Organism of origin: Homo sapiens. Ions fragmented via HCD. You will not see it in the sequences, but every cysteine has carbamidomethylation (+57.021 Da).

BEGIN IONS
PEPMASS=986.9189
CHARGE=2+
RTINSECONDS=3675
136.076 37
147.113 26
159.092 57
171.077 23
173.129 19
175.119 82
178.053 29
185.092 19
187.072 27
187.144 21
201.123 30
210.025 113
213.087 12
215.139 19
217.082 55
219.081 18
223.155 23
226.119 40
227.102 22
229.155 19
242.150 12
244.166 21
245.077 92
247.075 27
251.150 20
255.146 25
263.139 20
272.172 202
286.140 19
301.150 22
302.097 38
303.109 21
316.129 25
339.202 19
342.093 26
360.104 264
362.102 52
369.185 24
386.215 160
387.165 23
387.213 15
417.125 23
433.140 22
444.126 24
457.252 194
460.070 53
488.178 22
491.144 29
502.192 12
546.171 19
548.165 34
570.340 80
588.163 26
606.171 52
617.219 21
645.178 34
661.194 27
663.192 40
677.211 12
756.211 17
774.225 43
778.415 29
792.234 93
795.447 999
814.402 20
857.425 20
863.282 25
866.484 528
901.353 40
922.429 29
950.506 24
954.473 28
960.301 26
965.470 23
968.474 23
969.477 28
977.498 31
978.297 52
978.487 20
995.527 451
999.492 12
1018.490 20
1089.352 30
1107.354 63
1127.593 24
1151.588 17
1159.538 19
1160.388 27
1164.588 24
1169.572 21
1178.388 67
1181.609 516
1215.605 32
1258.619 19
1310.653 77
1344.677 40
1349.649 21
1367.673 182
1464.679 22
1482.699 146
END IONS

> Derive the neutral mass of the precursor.
The neutral mass is 1971.823 Da, from (m/z − 1.00728) × 2.

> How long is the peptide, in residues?
Peptide length = 17 residues.

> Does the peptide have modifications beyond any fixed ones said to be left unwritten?
No.

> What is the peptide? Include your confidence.
DEDMDGEWEAPQIANPR
Certainty: secure, 99%

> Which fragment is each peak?
W immonium	159.092
y1	175.119
internal-GE	187.072
a2	217.082
internal-DM-CO	219.081
internal-PQ	226.119
internal-QI	242.150
b2	245.077
internal-DM	247.075
y2-NH3	255.146
y2	272.172
internal-DGE	302.097
internal-EW	316.129
internal-PQI	339.202
b3-H2O	342.093
b3	360.104
internal-DMD	362.102
y3-NH3	369.185
y3	386.215
internal-WEA	387.165
internal-MDGE	433.140
y4	457.252
internal-DGEW	488.178
b4	491.144
internal-GEWE	502.192
y5	570.340
b5-H2O	588.163
b5	606.171
b6-H2O	645.178
b6	663.192
b7-H2O	774.225
y7-NH3	778.415
b7	792.234
y7	795.447
y8	866.484
b8-H2O	960.301
y9	995.527
b9-H2O	1089.352
b9	1107.354
b10-H2O	1160.388
y10-NH3	1164.588
b10	1178.388
y10	1181.609
y11	1310.653
y12-H2O	1349.649
y12	1367.673
y13-H2O	1464.679
y13	1482.699

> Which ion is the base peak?
The signal at m/z 795.447 corresponds to y7, namely the last 7 residues (PQIANPR), charge 1+.

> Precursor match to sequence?
Theory gives m/z 986.9207; the error is then -1.8 ppm.